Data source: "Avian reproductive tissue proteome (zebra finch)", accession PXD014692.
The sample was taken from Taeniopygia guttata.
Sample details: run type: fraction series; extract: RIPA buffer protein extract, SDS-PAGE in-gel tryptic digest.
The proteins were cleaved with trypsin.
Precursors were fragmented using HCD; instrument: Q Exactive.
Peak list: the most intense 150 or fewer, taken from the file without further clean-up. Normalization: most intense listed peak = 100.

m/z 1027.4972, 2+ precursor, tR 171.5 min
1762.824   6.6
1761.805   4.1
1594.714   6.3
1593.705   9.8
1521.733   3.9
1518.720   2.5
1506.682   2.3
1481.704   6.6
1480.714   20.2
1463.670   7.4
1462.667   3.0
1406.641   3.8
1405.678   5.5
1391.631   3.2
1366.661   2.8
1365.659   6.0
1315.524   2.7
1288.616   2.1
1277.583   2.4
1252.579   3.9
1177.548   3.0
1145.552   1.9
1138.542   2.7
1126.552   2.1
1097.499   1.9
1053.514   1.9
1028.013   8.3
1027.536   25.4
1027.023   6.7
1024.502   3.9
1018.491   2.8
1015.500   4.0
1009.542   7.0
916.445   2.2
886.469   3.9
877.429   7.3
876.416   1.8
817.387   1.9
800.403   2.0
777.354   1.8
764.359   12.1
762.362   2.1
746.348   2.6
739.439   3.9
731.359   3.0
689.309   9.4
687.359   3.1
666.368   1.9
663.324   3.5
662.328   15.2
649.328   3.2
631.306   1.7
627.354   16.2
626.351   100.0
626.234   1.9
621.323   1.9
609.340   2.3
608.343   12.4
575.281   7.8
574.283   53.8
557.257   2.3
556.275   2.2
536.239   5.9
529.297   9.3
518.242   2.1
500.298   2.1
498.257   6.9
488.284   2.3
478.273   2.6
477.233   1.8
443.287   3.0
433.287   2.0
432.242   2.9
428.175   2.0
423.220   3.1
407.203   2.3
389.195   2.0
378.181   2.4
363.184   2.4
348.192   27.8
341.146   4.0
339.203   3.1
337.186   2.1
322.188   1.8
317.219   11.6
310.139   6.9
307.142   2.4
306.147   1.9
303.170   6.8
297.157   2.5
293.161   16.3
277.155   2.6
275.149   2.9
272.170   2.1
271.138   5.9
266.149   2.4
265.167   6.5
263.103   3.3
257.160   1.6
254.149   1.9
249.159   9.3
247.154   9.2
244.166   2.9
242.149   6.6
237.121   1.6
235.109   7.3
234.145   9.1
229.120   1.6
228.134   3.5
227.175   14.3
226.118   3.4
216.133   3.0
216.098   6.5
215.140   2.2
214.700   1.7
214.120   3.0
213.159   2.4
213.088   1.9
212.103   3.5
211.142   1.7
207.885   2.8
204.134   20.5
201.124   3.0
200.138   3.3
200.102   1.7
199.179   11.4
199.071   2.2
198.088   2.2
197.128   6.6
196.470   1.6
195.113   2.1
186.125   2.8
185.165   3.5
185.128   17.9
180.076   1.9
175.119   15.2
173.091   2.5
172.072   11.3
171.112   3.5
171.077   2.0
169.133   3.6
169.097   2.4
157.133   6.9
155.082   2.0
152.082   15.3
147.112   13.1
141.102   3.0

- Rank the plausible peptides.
  ALYLSDNDFEM(+15.99)LPPDIGK (confidence 99%)

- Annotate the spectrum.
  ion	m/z
y1	147.112
y2	204.134
y3	317.219
y4	432.242
y5	529.297
y6	626.351
y7	739.439
y8	886.469
y9	1015.500
y12	1391.631
y13	1506.682
y14	1593.705
b2	185.128
b3	348.192
y2-H2O	186.125
y6-H2O	608.343
y10-NH3	1145.552
a2	157.133
precursor-H2O 2+	1018.491
PPD internal	310.139
LPPD internal	423.220
y6 isotope	627.354
y14 isotope	1594.714

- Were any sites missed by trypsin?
  No.

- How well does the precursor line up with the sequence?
  Theoretical m/z = 1027.4930, thus error = +4.1 ppm.

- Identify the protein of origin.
  Ras suppressor protein 1 (RSU1, A0A674GTQ4), residues 279 to 296.

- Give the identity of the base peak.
  The peak at m/z 626.351 comes from y6, that is, the last 6 residues (PPDIGK), charge 1+.